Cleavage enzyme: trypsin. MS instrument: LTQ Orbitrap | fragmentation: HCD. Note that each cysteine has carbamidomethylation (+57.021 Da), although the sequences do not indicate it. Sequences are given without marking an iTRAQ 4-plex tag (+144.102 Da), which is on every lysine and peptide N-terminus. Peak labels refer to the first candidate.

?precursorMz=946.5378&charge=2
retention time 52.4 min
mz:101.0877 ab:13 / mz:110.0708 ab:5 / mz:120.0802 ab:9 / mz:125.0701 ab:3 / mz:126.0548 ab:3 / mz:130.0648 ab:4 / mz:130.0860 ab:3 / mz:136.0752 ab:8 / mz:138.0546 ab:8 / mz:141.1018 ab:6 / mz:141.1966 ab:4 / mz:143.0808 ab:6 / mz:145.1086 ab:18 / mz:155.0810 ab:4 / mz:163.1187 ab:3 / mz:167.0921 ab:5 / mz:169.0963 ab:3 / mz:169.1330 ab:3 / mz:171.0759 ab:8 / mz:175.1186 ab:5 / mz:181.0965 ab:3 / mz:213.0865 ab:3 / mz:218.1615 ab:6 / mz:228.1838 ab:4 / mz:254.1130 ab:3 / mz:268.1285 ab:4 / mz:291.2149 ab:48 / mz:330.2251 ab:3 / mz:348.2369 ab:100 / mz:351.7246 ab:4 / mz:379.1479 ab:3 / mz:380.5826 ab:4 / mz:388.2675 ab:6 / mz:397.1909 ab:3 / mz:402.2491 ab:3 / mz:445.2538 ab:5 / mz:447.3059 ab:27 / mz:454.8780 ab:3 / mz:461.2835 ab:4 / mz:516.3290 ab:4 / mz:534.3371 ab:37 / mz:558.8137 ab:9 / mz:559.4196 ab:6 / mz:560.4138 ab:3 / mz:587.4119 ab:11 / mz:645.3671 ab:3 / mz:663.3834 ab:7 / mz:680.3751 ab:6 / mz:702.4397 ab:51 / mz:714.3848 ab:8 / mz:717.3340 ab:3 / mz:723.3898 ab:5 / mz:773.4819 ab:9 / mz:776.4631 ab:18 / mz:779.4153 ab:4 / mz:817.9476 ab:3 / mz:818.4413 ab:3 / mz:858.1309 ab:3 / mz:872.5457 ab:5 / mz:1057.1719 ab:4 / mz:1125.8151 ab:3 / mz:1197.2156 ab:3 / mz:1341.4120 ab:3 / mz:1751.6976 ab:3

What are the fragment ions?
291.2149 → y1+ +K
348.2369 → y2+ +G
447.3059 → y3+ +V
534.3371 → y4+ +S
663.3834 → y5+ +E
776.4631 → y6+ +L
817.9476 → y13++
587.4119 → b3+ +LGK
702.4397 → b4+ +D
773.4819 → b5+ +A
872.5457 → b6+ +V
558.8137 → b8++ +ED
723.3898 → b11++ +LES
330.2251 → y2-H2O+
516.3290 → y4-H2O+
645.3671 → y5-H2O+
714.3848 → b11-H2O++
559.4196 → a3+
445.2538 → int GKD
145.1086 → tag ion

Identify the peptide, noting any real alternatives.
LGKDAVEDLESVGK
Probability: 99%

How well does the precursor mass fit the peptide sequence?
Computed m/z 946.5387, giving -0.9 ppm error.

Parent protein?
Dermcidin (DCD, P81605), residues 83 to 96.

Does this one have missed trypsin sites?
Missed sites: 1, after K3.

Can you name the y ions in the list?
y1, y2, y3, y4, y5, y6 and y13.